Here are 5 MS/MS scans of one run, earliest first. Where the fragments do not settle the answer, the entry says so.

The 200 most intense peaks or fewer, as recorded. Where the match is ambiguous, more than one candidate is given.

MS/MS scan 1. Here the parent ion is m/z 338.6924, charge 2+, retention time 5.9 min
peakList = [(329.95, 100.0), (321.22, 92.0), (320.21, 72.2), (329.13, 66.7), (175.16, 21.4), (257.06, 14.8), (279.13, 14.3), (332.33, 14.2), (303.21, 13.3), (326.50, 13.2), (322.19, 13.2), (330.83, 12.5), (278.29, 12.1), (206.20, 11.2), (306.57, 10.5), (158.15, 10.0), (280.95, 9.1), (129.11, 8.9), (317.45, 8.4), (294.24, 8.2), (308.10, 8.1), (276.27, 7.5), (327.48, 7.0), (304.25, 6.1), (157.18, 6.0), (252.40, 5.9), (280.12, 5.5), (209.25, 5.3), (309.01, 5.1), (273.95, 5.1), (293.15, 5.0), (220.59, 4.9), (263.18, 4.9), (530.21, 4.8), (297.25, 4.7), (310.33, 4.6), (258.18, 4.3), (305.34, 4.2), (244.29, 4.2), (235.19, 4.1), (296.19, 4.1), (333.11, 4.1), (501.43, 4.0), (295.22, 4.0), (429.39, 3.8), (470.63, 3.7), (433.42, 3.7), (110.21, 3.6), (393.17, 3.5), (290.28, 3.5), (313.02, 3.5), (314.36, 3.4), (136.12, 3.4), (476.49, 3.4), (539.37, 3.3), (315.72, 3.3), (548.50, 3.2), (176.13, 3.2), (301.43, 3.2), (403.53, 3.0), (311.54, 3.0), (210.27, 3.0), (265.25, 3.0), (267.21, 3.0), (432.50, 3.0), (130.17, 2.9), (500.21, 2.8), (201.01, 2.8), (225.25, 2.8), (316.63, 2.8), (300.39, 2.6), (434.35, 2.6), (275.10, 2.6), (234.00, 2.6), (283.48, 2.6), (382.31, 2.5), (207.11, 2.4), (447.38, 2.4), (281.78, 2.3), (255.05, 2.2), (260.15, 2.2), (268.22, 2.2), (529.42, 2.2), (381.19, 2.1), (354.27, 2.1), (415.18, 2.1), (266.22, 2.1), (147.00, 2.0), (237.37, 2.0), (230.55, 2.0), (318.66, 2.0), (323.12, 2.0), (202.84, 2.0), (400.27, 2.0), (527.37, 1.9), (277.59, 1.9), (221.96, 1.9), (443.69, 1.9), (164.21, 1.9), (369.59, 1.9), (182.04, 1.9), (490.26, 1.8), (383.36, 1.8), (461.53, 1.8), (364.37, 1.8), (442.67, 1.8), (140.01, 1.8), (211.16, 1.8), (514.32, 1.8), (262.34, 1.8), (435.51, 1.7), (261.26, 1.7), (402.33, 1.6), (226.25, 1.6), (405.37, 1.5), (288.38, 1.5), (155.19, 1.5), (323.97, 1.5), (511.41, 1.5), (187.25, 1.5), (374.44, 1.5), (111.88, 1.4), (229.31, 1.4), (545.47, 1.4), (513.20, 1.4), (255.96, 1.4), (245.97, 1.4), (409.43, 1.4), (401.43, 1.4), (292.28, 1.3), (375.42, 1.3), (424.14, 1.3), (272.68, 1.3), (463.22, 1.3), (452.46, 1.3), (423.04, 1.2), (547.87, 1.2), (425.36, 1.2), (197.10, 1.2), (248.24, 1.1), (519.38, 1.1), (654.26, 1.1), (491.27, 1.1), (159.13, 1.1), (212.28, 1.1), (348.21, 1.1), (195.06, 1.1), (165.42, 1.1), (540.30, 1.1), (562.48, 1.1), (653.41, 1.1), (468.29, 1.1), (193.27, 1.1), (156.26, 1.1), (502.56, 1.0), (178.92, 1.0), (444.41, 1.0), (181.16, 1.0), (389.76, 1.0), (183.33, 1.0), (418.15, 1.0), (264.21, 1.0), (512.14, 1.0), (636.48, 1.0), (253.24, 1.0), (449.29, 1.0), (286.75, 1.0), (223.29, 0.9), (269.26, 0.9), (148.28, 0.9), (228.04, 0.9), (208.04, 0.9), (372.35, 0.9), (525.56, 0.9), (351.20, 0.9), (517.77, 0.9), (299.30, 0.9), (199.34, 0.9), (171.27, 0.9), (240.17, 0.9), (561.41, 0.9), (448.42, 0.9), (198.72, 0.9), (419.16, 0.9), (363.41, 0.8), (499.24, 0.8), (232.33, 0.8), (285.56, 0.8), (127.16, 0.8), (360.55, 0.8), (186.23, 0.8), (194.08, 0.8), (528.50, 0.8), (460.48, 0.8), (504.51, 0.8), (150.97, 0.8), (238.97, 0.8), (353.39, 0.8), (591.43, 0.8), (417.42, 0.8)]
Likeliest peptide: unidentified

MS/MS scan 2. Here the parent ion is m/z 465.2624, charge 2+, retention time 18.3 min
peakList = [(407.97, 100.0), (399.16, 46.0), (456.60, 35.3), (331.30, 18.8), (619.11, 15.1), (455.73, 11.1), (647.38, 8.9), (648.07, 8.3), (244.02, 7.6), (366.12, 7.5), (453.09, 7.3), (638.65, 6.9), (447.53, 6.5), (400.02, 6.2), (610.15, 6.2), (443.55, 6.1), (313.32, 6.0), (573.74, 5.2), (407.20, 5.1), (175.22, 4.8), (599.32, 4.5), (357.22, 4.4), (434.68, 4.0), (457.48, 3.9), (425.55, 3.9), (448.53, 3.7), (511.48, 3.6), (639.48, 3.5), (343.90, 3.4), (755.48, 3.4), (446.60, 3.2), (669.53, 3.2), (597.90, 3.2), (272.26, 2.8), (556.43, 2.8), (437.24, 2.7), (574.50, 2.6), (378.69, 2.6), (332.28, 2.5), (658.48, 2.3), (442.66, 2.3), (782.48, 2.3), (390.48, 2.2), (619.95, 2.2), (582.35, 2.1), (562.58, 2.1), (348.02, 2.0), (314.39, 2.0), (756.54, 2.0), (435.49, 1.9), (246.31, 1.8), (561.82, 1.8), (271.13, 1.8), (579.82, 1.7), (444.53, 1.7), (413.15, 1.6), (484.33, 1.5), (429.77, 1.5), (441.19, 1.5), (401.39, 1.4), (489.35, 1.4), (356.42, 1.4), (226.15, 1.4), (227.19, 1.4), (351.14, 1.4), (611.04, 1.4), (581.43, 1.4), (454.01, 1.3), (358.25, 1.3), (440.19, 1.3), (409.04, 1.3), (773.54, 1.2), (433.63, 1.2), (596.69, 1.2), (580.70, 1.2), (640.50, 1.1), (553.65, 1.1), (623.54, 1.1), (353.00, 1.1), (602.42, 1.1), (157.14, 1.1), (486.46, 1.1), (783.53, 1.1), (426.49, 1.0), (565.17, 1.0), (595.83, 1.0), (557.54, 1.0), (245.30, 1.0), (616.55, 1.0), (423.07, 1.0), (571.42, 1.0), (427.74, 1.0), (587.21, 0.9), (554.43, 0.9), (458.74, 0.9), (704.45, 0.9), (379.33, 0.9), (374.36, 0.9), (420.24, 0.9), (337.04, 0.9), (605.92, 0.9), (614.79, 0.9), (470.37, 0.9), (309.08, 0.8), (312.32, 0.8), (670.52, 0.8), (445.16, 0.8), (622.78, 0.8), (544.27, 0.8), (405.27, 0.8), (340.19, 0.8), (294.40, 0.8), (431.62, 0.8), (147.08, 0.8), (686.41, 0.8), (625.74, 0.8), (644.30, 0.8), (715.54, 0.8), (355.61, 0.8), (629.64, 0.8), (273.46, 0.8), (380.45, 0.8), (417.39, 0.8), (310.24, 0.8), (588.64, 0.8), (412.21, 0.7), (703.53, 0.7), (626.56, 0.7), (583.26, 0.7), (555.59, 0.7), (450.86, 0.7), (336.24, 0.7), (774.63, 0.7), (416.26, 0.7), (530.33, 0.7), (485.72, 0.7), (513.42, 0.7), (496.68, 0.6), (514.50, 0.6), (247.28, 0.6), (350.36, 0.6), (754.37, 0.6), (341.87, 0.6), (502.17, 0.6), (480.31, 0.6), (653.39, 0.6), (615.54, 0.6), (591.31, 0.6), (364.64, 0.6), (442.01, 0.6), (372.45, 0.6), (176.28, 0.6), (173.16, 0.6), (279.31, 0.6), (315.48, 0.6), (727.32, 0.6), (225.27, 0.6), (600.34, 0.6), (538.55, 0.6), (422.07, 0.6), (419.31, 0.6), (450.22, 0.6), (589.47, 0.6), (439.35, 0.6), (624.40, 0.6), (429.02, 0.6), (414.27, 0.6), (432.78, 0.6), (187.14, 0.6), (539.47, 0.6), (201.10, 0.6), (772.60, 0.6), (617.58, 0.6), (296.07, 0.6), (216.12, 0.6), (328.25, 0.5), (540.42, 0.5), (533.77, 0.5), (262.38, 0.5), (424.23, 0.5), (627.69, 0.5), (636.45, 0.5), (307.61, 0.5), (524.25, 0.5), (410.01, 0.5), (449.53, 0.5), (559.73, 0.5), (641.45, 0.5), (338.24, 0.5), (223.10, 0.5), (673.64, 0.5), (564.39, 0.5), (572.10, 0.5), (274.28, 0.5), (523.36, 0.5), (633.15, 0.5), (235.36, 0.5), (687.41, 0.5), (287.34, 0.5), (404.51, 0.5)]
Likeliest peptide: RTVNQSPK (fair, 65%); or DQLLERR (speculative, 10%); or something unlisted (speculative, 25%)
The fragments do not clearly separate these candidates.
What each peak is for the leading candidate:
456.60	precursor-H2O++
331.30	y3
244.02	y2
599.32	b5
357.22	b3
582.35	b5-NH3
358.25	b3 M+1
583.26	b5-NH3 M+1
600.34	b5 M+1

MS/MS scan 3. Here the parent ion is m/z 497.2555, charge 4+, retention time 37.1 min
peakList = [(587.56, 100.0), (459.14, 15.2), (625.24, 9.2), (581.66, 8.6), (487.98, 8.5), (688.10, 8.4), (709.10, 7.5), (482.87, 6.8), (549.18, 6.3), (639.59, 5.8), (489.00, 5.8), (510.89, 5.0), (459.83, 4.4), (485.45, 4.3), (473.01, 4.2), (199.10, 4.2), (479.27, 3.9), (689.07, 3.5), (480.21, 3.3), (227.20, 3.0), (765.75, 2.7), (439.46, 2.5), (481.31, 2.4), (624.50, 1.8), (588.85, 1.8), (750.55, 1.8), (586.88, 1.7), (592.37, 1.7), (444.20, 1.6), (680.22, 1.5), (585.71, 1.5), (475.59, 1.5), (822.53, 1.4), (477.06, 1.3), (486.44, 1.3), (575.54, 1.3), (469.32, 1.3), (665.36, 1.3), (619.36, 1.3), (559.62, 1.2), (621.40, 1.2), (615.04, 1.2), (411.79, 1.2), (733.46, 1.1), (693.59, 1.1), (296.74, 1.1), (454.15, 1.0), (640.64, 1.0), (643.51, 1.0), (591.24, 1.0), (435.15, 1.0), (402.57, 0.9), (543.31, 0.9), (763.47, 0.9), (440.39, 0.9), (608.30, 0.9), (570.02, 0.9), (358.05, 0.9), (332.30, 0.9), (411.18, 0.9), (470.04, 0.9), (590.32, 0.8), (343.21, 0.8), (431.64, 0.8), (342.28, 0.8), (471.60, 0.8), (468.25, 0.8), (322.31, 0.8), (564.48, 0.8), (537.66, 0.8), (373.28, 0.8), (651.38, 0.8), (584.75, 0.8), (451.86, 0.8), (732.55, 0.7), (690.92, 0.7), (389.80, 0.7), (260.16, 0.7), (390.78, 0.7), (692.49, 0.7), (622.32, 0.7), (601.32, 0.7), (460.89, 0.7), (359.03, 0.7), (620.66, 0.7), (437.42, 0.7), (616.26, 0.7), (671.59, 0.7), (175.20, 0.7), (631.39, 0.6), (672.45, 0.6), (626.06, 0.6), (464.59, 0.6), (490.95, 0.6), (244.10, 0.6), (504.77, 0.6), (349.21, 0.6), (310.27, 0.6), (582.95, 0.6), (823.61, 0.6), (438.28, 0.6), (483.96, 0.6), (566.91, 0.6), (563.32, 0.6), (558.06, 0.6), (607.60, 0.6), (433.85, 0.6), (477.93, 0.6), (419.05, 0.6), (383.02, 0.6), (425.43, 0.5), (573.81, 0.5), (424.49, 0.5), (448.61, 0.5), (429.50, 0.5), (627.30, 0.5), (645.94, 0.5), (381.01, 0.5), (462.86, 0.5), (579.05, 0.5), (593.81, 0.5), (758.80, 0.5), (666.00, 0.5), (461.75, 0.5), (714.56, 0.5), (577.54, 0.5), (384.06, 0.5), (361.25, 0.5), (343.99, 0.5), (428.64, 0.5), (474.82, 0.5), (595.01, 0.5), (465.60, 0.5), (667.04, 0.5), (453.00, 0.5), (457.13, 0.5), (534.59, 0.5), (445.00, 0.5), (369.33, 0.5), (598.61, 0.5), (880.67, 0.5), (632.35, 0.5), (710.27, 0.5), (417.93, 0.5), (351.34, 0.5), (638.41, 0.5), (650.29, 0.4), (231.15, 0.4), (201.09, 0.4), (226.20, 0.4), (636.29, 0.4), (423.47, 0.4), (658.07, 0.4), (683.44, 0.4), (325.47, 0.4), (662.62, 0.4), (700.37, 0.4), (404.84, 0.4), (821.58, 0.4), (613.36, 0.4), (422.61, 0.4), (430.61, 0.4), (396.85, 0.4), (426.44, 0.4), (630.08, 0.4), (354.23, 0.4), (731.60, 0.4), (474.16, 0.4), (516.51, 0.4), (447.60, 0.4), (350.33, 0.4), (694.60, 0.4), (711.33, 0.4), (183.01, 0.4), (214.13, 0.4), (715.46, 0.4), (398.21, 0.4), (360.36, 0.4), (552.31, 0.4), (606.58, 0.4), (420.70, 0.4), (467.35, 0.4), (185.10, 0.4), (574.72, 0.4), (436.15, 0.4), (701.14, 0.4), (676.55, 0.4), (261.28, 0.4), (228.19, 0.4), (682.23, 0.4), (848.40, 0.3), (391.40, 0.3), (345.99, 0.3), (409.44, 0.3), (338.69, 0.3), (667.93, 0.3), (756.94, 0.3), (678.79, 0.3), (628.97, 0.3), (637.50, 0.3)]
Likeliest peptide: LLDDLSTNHVTANPHNPK (good, 90%)
Modifications: none
Calculated monoisotopic mass: 1984.9967 Da
What each peak is:
587.56	y16+++
625.24	y17+++
709.10	y13++
510.89	y14+++
473.01	y13+++
199.10	a2
227.20	b2
765.75	y14++

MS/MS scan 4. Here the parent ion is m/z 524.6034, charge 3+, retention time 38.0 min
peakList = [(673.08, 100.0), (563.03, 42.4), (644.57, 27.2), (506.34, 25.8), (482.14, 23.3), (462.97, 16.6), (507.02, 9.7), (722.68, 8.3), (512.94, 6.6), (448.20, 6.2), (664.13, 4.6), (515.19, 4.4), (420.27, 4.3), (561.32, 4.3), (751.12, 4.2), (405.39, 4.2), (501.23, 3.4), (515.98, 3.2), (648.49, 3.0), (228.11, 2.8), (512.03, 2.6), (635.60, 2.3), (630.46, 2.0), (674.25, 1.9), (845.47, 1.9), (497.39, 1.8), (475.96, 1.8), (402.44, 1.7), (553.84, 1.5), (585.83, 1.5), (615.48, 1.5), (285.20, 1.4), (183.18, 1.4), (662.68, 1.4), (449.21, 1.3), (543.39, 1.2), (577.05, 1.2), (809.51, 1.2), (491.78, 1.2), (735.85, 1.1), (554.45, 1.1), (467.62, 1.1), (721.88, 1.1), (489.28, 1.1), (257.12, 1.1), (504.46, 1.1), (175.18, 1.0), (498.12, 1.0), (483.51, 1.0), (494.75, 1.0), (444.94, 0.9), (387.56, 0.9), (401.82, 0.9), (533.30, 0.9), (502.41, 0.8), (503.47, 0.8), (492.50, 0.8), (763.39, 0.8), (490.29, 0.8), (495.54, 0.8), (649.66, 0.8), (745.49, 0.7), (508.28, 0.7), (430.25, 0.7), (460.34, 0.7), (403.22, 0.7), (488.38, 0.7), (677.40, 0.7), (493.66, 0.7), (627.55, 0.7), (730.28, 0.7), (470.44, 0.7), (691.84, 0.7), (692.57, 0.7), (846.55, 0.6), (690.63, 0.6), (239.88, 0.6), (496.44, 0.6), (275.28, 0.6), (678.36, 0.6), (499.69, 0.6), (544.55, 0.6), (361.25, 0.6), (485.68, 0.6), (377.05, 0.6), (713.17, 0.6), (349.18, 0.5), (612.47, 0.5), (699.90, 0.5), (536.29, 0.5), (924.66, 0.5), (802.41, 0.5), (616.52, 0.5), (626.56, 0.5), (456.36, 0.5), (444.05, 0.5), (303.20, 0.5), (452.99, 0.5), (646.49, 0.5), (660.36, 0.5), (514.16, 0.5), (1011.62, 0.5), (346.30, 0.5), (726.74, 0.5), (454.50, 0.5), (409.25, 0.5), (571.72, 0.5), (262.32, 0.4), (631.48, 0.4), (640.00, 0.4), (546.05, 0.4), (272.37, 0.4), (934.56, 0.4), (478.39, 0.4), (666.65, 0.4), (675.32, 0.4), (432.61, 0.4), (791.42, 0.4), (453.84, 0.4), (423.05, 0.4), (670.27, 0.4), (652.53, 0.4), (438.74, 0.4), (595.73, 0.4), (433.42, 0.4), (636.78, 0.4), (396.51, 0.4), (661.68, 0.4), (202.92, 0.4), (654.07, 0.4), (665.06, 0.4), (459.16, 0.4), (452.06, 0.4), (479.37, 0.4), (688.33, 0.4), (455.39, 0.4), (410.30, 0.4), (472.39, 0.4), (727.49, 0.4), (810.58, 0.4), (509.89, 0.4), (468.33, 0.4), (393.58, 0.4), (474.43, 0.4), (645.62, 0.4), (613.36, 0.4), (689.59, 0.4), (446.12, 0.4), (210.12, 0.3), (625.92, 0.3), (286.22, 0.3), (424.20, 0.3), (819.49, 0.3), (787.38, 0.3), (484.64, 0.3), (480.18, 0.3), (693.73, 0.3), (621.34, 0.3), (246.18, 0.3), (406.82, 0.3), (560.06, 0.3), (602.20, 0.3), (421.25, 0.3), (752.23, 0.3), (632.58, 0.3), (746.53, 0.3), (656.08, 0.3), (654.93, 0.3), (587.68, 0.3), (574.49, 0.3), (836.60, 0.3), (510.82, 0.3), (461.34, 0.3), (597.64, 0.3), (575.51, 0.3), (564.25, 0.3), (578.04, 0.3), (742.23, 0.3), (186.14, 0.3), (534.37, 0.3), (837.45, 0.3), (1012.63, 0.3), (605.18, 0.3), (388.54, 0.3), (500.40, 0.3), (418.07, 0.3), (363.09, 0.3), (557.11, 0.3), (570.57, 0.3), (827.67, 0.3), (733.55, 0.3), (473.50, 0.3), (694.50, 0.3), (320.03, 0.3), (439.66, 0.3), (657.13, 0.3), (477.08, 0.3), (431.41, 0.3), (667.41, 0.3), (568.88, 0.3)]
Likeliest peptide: no confident match

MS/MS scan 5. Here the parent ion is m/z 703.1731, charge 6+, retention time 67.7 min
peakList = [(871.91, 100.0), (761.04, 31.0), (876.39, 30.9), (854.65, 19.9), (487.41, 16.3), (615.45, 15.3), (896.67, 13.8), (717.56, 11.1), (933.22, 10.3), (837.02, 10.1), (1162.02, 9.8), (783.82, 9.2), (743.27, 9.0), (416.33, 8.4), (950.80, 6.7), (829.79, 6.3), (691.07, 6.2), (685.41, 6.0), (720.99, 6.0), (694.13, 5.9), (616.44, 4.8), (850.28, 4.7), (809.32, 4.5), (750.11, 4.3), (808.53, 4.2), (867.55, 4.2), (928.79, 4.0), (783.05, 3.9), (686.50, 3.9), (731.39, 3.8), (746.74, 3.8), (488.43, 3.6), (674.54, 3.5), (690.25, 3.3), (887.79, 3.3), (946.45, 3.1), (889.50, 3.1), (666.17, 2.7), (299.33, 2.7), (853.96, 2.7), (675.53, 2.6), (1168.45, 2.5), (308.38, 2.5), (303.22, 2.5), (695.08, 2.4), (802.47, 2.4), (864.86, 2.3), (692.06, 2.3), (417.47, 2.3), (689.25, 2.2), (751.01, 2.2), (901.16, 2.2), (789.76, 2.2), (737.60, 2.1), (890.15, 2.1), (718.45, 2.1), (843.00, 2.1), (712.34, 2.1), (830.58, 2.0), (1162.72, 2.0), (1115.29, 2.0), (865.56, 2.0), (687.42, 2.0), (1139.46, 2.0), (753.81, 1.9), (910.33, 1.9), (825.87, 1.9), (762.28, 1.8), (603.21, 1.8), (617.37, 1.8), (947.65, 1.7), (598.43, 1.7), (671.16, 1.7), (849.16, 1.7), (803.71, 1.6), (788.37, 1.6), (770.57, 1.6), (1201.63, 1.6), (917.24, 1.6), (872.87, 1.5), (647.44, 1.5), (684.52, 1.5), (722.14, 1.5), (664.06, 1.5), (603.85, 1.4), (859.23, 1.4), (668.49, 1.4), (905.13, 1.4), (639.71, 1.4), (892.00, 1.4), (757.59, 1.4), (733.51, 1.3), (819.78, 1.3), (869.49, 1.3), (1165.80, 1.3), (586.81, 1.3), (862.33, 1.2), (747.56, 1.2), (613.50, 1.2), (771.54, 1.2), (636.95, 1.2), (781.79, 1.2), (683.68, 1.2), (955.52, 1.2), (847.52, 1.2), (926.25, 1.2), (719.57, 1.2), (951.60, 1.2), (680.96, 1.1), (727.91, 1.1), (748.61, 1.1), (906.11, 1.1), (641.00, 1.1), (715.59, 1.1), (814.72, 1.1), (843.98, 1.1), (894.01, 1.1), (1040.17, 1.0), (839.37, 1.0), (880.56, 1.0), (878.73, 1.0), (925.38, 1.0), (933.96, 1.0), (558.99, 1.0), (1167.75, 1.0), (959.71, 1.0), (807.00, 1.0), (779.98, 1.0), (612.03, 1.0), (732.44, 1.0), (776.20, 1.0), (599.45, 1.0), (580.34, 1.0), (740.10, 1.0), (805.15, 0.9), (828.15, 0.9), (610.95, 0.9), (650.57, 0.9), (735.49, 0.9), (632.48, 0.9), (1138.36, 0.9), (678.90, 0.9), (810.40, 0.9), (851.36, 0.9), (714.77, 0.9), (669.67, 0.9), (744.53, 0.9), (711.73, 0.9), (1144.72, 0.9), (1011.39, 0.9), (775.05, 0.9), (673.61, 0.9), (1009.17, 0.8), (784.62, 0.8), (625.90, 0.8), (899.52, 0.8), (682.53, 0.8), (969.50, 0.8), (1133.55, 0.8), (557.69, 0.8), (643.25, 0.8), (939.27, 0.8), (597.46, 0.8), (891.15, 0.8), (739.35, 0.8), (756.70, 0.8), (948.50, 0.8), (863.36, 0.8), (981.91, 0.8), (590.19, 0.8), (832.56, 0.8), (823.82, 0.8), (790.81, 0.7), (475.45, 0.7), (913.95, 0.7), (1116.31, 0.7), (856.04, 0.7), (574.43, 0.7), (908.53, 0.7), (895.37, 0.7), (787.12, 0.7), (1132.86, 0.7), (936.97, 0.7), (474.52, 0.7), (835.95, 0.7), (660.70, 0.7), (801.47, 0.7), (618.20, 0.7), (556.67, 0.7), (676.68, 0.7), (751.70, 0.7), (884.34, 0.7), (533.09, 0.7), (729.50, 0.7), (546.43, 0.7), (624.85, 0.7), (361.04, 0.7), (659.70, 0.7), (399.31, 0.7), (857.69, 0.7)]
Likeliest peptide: not identified

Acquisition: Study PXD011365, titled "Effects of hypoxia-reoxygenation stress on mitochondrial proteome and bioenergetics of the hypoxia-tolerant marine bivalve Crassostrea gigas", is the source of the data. The biological source of the sample is Magallana gigas. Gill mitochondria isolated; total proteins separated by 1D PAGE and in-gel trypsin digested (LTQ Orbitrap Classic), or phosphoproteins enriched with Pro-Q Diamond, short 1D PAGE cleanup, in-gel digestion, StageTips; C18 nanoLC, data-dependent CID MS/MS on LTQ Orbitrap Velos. Conditions of this sample: material: gill mitochondria. Cleaved with trypsin. The peptide ions were fragmented by CID. MS2 resolution: low (0.5 m/z tolerance).